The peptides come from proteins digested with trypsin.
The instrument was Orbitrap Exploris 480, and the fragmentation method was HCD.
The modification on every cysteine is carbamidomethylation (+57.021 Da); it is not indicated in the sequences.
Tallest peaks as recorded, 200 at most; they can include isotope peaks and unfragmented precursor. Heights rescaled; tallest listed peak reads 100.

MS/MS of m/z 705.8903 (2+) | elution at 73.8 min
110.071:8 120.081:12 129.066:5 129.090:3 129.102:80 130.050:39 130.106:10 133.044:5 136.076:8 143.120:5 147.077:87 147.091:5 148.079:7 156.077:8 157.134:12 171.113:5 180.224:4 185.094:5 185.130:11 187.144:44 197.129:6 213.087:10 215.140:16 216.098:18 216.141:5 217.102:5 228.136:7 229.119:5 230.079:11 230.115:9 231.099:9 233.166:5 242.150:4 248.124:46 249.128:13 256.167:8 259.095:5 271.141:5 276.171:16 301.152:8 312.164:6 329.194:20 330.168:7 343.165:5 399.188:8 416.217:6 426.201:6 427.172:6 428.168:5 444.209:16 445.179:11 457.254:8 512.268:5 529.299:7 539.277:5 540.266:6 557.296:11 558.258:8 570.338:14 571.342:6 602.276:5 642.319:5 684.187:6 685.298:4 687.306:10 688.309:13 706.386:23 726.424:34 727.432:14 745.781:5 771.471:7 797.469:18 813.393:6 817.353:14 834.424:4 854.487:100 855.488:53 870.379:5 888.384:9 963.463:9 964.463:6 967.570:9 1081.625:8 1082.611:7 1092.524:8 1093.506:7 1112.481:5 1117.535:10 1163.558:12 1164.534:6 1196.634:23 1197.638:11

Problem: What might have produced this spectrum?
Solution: {"TIDNIGAGVIQPGR": "99%"}

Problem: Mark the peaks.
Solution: 187.144 a2+, 197.129 b2-H2O+, 215.140 b2+, 216.141 b2+ 13C, 228.136 internal AGV, 242.150 internal IGA, 312.164 y3-NH3+, 329.194 y3+, 330.168 b3+, 343.165 internal IDN, 416.217 a4+, 426.201 b4-H2O+, 444.209 b4+, 457.254 y4+, 529.299 a5+, 540.266 b5-NH3+, 557.296 b5+, 570.338 y5+, 571.342 y5+ 13C, 726.424 y7+, 727.432 y7+ 13C, 797.469 y8+, 854.487 y9+, 855.488 y9+ 13C, 967.570 y10+, 1081.625 y11+, 1196.634 y12+, 1197.638 y12+ 13C

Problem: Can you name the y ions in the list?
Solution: y3, y4, y5, y7, y8, y9, y10, y11 and y12.